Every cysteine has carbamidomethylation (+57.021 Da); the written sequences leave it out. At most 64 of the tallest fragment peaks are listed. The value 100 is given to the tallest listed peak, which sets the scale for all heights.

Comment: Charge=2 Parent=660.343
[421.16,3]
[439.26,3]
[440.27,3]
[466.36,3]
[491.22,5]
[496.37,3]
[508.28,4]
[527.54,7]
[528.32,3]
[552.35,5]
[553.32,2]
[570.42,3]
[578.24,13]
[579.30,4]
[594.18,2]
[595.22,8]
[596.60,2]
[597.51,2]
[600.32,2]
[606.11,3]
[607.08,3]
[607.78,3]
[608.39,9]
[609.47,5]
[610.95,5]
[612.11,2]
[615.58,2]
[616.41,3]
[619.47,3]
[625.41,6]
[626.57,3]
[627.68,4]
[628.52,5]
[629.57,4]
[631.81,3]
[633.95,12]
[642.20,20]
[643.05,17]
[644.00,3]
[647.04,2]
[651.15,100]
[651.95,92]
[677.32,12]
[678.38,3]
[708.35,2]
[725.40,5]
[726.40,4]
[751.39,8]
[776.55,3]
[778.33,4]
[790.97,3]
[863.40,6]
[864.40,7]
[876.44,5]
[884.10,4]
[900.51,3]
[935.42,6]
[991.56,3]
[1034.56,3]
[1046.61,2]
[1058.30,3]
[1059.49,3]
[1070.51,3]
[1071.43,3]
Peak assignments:
439.26 b4-H2O
491.22 y4
578.24 y5
579.30 y5 M+1
651.15 parent-H2O^2
677.32 y6
678.38 y6 M+1
725.40 b7-NH3
863.40 y8
991.56 y9
Match: QTVQSVVSSEQK (99%)
Mods: none | Elemental formula: C54H94N16O22 | Share of listed intensity explained: 32% | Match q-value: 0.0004 | Observed mass: 1318.671 Da

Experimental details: The sample comes from Magallana gigas. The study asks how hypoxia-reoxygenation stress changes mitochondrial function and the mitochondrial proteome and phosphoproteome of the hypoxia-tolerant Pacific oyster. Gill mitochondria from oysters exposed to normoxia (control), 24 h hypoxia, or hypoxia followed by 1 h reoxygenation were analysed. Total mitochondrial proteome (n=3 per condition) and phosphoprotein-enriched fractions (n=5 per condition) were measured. The sample: material: gill mitochondria; extract: phosphoprotein-enriched mitochondrial proteins. Proteins were subjected to digestion with trypsin. MS2 resolution: low (0.5 m/z tolerance).